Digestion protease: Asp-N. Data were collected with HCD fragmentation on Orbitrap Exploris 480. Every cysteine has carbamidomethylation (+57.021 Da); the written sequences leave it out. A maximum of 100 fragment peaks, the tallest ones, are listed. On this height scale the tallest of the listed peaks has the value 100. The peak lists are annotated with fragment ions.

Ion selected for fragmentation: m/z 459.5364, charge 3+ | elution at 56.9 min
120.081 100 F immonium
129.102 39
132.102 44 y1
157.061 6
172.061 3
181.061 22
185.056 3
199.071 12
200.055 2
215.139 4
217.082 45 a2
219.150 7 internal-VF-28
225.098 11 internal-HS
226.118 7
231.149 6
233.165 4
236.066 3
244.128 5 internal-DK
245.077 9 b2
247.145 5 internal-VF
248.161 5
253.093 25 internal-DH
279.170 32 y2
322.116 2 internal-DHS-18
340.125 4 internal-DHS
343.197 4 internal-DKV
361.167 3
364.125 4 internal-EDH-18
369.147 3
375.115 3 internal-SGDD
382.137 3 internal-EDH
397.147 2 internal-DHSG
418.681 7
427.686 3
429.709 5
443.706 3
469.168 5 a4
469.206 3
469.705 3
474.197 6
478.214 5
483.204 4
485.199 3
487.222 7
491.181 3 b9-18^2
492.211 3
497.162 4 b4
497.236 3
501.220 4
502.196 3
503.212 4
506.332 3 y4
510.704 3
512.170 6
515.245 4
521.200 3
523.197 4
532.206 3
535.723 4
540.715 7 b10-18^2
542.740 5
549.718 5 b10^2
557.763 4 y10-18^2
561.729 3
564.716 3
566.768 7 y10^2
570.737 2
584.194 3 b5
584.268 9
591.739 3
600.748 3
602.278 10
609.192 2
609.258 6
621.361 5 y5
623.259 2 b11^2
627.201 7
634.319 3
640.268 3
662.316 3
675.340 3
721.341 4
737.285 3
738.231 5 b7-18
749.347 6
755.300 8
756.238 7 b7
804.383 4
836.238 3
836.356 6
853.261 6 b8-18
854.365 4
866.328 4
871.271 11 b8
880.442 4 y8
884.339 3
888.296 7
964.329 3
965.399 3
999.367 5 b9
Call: DEDHSGDDKVFL
Probability: 98%
Mods: none | Elemental formula: C58H85N15O24 | Mass error: -1.3 ppm | Share of listed intensity explained: 54% | Observed mass: 1375.587 Da | Order not fixed by the main ion series: D1-E2, D3-H4, G6-D7